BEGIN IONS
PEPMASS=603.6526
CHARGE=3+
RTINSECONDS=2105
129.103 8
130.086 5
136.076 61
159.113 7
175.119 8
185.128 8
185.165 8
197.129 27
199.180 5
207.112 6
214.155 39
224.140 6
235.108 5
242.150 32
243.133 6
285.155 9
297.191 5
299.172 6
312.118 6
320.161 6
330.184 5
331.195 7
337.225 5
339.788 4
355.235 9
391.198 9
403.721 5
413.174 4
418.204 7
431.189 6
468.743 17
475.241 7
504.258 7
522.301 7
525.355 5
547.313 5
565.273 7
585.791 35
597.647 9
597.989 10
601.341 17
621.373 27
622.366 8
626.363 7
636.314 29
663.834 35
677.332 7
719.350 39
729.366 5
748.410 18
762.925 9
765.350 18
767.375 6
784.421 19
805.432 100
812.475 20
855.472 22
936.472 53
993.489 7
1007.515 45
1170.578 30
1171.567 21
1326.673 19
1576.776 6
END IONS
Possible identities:
- QLLQGVYAMGFNRPSK [secure, 99%]
Calculated mass: 1807.9403 Da
Precursor mass error: -2.4 ppm
Bond coverage: 10 of 15
Measured neutral mass: 1807.936 Da
Labelled peaks:
331.195 y(3) +PSK
601.341 y(5) +NR
748.410 y(6) +F
805.432 y(7) +G
936.472 y(8) +M
468.743 y(8) 2+
1007.515 y(9) +A
504.258 y(9) 2+
1170.578 y(10) +Y
585.791 y(10) 2+
1326.673 y(12) +GV
663.834 y(12) 2+
242.150 b(2) +QL
355.235 b(3) +L
129.103 y(1)-H2O
130.086 y(1)-NH3
719.350 y(13)-NH3 2+
224.140 b(2)-H2O
337.225 b(3)-H2O
522.301 b(5)-H2O
621.373 b(6)-H2O
622.366 b(6)-NH3
855.472 b(8)-H2O
214.155 a(2)
597.647 precursor-H2O 3+
597.989 precursor-NH3 3+
207.112 int. YA-CO
235.108 int. YA
285.155 int. QGV
299.172 int. LQG
320.161 int. GVY
391.198 int. GVYA
475.241 int. GFNR
136.076 Imm-Y

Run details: organism=Homo sapiens. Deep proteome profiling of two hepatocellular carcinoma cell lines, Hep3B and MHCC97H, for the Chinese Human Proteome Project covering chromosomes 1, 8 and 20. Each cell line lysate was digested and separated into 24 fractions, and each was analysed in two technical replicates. Experimental condition: run type: fraction series; strain: Hep3B; material: cells; health: hepatocellular carcinoma; method: Q Exactive, data-dependent LC-MS/MS; fraction: fraction 19. MS2 fragmentation method: HCD.